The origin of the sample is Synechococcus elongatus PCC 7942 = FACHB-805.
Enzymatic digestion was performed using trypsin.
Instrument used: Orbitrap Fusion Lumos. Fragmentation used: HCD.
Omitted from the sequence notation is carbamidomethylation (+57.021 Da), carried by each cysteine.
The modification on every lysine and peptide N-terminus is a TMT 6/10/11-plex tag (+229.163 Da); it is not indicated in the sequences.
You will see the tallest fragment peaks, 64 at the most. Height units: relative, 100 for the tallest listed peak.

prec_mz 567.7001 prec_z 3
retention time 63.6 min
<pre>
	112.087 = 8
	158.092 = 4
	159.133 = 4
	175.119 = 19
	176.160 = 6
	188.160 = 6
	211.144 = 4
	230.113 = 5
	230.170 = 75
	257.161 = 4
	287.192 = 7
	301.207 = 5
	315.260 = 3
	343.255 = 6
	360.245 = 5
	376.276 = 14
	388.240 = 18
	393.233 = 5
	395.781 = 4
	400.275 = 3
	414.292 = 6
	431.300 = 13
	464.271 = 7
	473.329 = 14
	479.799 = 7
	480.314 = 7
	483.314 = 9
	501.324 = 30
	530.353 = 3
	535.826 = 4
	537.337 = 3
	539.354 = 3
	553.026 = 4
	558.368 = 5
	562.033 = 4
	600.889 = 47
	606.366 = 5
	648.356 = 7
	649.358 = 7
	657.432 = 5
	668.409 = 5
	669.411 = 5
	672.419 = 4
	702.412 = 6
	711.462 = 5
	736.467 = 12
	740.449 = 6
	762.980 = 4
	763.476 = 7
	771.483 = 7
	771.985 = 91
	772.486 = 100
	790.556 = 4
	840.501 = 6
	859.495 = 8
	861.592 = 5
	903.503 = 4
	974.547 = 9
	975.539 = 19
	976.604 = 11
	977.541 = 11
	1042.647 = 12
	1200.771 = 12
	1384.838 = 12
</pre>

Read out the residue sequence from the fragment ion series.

Since the precursor at m/z 567.7001 has charge 3+, its neutral mass is 1700.078 Da.

Start at 19.018 (water plus a proton) and follow the y series from the C-terminus:
y1 376.276: +357.258 = K(+229.16)
y3 790.556: +414.280 = a mass that would fit G + K(+229.16)
y4 861.592: +71.036 = A
y(n) 1200.771: +339.179 = a gap of unknown composition
Remainder from the last y ion to MH+: 500.31 = a gap of unknown composition

b series, reading in from the N-terminus, initial value a proton (1.007):
b1 287.192: +286.185 = G with the terminal +229.16
b2 388.240: +101.048 = T
b3 501.324: +113.084 = L/I
b5 711.462: +210.138 = a mass that would fit L/I + P
b6 840.501: +129.039 = E

Partial sequence: GTL[210.138]EA[414.280]K. Read L as L or I.

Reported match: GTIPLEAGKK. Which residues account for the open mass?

Gap 210.138 -> PL (210.137)
Gap 414.280 -> GK[TMT6plex] (414.279)
The whole peptide comes to 1700.080 Da, against 1700.078 measured.

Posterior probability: 99%
Peak identities: {"intact tag": 230.170, "b1": 287.192, "a2": 360.245, "y1": 376.276, "b2": 388.240, "y3^2": 395.781, "y4^2": 431.300, "a3": 473.329, "b3-H2O": 483.314, "b3": 501.324, "y7^2": 600.889, "y8^2": 657.432, "b5": 711.462, "y3": 790.556, "b6": 840.501, "y4": 861.592, "y7": 1200.771}